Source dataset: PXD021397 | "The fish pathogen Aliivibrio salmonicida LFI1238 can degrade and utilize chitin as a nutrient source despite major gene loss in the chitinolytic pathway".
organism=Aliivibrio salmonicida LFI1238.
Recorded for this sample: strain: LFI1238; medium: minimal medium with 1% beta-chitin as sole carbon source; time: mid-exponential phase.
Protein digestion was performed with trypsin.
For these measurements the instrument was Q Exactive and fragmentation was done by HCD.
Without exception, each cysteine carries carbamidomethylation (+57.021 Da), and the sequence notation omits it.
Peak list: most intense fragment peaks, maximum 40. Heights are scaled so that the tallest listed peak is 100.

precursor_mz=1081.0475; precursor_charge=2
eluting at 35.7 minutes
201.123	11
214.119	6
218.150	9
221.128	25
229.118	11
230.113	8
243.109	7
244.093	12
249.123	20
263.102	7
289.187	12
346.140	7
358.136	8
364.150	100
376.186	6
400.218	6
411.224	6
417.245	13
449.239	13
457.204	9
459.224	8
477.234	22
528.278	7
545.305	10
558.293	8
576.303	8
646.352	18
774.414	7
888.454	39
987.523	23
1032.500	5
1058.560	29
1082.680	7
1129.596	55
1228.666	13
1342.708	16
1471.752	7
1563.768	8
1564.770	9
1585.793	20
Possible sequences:
  TFDLVNENVAAVNQTQQAAK, 99%
Modified residues: none
Theoretical neutral mass: 2160.0811 Da
Cleavages seen: 17 of 19
From protein: Methyl-accepting chemotaxis protein (VSAL_II0170, B6EQF2)
Position in protein: 505-524
Species: Aliivibrio salmonicida
Observed mass: 2160.080 Da
Order not fixed by the main ion series: T1-F2, A19-K20
Assigned peaks: y_2 218.150, y_3 289.187, y_4 417.245, y_5 545.305, y_6 646.352, y_7 774.414, y_8 888.454, y_9 987.523, y_10 1058.560, y_11 1129.596, y_12 1228.666, y_13 1342.708, y_14 1471.752, y_15 1585.793, b_2 249.123, b_3 364.150, b_4 477.234, b_5 576.303, b_9 1032.500, y_2-NH3 201.123, y_4-NH3 400.218, y_5-NH3 528.278, b_3-H2O 346.140, b_4-H2O 459.224, b_5-H2O 558.293, a_2 221.128, a_4 449.239, VN internal 214.119, DL internal 229.118, QT internal 230.113, NQ internal 243.109, NE internal 244.093, FD internal 263.102, NEN internal 358.136, FDL internal 376.186, VNEN internal 457.204